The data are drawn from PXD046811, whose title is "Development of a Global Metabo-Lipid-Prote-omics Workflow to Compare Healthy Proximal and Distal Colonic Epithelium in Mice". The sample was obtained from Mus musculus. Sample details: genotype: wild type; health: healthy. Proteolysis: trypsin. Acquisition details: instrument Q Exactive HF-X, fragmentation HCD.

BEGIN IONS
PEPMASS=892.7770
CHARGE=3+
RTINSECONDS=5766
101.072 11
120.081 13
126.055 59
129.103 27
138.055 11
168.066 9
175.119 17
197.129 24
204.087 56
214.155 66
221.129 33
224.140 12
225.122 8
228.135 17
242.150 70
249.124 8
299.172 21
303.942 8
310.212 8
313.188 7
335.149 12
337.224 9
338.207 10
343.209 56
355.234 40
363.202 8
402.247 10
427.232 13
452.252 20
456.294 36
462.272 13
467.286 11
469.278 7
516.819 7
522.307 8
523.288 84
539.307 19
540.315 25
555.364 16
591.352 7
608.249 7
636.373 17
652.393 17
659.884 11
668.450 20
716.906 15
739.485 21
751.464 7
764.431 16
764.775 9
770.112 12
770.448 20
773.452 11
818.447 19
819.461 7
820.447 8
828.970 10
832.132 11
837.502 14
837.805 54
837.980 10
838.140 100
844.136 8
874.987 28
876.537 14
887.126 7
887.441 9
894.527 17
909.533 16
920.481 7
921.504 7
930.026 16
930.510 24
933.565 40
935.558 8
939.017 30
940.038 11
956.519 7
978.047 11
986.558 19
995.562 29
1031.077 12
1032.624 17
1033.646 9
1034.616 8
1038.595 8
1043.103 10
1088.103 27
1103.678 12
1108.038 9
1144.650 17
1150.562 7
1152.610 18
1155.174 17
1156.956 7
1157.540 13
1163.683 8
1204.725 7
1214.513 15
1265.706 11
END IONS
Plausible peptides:
1. FSKVEDMAELTC[Carbamidomethyl]LNEASVLHNLR: 90%
Mods: carbamidomethylation on C12; Theoretical neutral mass: 2675.3047 Da; Mass error: +1.7 ppm; Bonds covered: 14 of 22; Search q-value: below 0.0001; Protein match: Myosin-11 (Myh11, O08638); Protein's organism: Mus musculus; Neutral mass: 2675.309 Da
Annotated peaks:
120.081 imm F
175.119 y1
363.202 b3
402.247 y3
462.272 b4
539.307 y4
652.393 y5
751.464 y6
820.447 y14(2+)
909.533 y8
920.481 y16(2+)
1038.595 y9
1108.038 y19(2+)
1150.562 b10
1152.610 y10
1265.706 y11